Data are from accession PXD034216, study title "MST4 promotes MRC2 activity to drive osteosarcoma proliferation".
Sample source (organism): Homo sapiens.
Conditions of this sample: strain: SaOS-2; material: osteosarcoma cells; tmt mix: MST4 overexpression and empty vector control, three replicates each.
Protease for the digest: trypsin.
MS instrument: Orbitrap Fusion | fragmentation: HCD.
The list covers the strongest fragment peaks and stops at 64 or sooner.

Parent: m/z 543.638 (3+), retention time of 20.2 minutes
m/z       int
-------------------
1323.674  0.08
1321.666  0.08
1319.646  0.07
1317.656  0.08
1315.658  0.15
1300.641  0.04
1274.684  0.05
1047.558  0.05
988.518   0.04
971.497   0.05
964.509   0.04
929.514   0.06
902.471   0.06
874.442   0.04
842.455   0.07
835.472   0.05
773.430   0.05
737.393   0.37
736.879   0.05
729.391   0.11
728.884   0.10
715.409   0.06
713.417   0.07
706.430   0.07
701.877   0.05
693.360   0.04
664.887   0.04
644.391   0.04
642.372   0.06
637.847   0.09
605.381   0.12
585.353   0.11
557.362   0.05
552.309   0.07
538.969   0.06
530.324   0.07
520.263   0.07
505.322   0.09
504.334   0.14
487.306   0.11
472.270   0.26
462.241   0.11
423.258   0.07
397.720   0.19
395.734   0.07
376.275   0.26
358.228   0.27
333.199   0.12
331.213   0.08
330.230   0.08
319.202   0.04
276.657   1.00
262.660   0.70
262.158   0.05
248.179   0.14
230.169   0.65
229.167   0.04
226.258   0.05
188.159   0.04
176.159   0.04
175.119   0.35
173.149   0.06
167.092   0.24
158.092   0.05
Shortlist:
#1 (tmt)-QH(cam)LEETTQK(tmt)	0.90
Elemental formula: C64[13C]8H119N17[15N]2O23
Bonds covered: 8 of 8
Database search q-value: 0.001
Stretches of unproven order: none
Ions assigned: 376.275 y1, 504.334 y2, 605.381 y3, 706.430 y4, 835.472 y5, 964.509 y6, 358.228 b1, 552.309 b2, 276.657 b2++, 333.199 b3++, 397.720 b4++, 462.241 b5++, 487.306 y2-NH3, 330.230 a1, 230.169 intact tag